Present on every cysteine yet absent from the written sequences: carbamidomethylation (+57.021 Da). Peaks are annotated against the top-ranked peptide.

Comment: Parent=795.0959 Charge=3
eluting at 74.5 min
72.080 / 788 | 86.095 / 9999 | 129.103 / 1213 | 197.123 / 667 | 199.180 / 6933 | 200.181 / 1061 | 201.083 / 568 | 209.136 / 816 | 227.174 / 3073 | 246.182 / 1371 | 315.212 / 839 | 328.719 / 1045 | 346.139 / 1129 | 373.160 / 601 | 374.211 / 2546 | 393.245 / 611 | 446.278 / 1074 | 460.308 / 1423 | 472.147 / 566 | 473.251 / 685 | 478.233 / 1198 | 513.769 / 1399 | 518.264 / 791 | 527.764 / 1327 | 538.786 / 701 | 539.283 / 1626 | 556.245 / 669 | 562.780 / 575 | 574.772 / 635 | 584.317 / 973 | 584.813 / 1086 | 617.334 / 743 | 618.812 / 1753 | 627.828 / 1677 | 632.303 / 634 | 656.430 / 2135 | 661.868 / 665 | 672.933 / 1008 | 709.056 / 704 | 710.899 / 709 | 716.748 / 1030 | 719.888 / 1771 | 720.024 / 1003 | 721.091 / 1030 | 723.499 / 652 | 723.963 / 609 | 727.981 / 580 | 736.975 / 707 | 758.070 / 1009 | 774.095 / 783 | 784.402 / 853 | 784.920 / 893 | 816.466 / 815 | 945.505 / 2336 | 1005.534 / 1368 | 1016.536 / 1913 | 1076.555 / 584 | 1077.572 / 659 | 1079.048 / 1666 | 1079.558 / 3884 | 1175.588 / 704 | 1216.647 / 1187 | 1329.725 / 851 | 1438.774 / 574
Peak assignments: 246.182 -> y(2) +VK; 460.308 -> y(4) +TI; 656.430 -> y(6) +PV; 328.719 -> y(6)^2+; 816.466 -> y(7) +C; 945.505 -> y(8) +E; 473.251 -> y(8)^2+; 1016.536 -> y(9) +A; 1216.647 -> y(11) +SL; 1329.725 -> y(12) +I; 1005.534 -> y(19)^2+; 1079.048 -> y(20)^2+ +M[Oxidation]; 227.174 -> b(2) +LI; 374.211 -> b(3) +M[Oxidation]; 518.264 -> b(5) +GS; 617.334 -> b(6) +V; 478.233 -> b(9)^2+ +SNH; 527.764 -> b(10)^2+ +V; 584.317 -> b(11)^2+ +I; 627.828 -> b(12)^2+ +S; 1438.774 -> b(14) +LA; 719.888 -> b(14)^2+; 784.402 -> b(15)^2+ +E; 129.103 -> y(1)-H2O; 618.812 -> b(12)-H2O^2+; 199.180 -> a(2); 72.080 -> immonium V; 86.095 -> immonium L/I; 584.813 -> b(11)^2+ isotope; 1079.558 -> y(20)^2+ isotope
Matches:
1. LIM[Oxidation]GSVSNHVISLAECPVTIVK (confidence 99%)
Mods: oxidation on M3; Calculated mass: 2382.2651 Da; Error: +0.3 ppm; Cleavages seen: 14 of 21; From protein: UspA domain-containing protein (L484_023651, W9RS34); Precursor neutral mass: 2382.266 Da; Order taken from the database: G4-S5, S7-H9, P17-V18, T19-I20, V21-K22

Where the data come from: The sample comes from Morus alba. Conditions of this sample: material: suspension culture cells; extract: total protein, phenol extraction, tryptic digest; treatment: control (unelicited); time: 24 h. Proteolysis: trypsin. How were the spectra acquired? On 6550 iFunnel Q-TOF LC/MS, using CID.